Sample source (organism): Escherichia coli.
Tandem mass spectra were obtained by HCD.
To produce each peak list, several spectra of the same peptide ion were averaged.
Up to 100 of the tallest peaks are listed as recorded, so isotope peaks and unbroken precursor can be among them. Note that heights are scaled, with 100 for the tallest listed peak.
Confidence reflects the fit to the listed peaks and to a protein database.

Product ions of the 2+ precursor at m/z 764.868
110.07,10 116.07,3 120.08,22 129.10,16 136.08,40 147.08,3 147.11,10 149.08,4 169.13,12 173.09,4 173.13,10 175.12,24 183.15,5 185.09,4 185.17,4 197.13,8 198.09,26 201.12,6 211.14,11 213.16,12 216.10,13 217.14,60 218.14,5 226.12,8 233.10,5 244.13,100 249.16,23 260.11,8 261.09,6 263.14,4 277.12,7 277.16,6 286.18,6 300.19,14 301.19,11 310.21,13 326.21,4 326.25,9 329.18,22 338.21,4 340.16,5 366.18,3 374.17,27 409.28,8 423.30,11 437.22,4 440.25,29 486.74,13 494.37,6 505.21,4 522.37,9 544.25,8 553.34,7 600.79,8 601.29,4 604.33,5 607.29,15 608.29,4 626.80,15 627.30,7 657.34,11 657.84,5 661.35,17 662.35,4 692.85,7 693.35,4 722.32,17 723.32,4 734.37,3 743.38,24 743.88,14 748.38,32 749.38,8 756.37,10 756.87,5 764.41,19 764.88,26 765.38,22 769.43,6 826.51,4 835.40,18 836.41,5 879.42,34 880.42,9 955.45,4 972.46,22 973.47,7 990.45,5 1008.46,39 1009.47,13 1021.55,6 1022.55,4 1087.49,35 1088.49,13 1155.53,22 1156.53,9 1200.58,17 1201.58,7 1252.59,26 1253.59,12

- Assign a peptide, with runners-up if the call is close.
  LYPFEMSGGMLQR
Estimated confidence: very strong, 99%

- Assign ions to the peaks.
  y1 = 175.12, y5 = 604.33, y6 = 661.35, y7 = 748.38, y8 = 879.42, y9 = 1008.46, y10 = 1155.53, y11 = 1252.59, y11²⁺ = 626.80, b2 = 277.16, y7-NH3²⁺ = 366.18, y9-H2O = 990.45, a2 = 249.16, precursor²⁺ = 764.88, internal PFE = 374.17, internal PFEM = 505.21, imm(F) = 120.08, imm(Y) = 136.08, y11²⁺ M+1 = 627.30, y6 M+1 = 662.35, y7 M+1 = 749.38, precursor²⁺ M+1 = 765.38, y8 M+1 = 880.42, y9 M+1 = 1009.47, y10 M+1 = 1156.53, y11 M+1 = 1253.59

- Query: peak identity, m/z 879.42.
  m/z 879.42 is y8: the last 8 residues (MSGGMLQR), charge 1+.

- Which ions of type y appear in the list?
  y1, y5, y6, y7, y8, y9, y10 and y11.

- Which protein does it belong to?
  Nickel import ATP-binding protein NikD (nikD, P33593), residues 136 to 148.

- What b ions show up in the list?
  b2.